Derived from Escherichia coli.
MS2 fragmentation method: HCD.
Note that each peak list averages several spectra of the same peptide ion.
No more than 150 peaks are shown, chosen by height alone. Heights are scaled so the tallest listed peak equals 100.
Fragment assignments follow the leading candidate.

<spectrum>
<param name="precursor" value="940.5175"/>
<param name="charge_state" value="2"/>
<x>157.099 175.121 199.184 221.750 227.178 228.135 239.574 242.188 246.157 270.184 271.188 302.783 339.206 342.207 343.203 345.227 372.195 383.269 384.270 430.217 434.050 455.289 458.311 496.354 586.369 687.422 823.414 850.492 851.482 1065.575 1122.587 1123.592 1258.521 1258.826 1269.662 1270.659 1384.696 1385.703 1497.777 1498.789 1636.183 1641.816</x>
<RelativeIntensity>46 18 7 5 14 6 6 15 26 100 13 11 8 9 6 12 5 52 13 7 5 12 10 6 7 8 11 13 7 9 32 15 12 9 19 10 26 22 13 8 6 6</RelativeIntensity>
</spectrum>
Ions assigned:
m/z 175.12: y1 +R
m/z 246.16: y2 +A
m/z 345.23: y3 +V
m/z 458.31: y4 +L
m/z 586.37: y5 +Q
m/z 687.42: y6 +T
m/z 850.49: y7 +Y
m/z 1065.58: y9 +SQ
m/z 1122.59: y10 +G
m/z 1269.66: y11 +F
m/z 1384.70: y12 +D
m/z 1497.78: y13 +L
m/z 157.10: b1 +(carb)-I
m/z 270.18: b2 +L
m/z 383.27: b3 +I
m/z 496.35: b4 +L
m/z 242.19: a2
m/z 199.18: internal-LI-CO
m/z 227.18: internal-LI
m/z 342.21: internal-ILD
m/z 343.20: internal-TQL
m/z 455.29: internal-LILD
m/z 271.19: b2 13C
m/z 384.27: b3 13C
m/z 851.48: y7 13C
m/z 1123.59: y10 13C
m/z 1270.66: y11 13C
m/z 1385.70: y12 13C
m/z 1498.79: y13 13C
First choice: (carb)-ILILDFGSQYTQLVAR
Probability: 0.99
Runners-up: none close
Monoisotopic mass: 1879.0203 Da | Taxon: Escherichia coli | Residues the ladder does not order: S8-Q9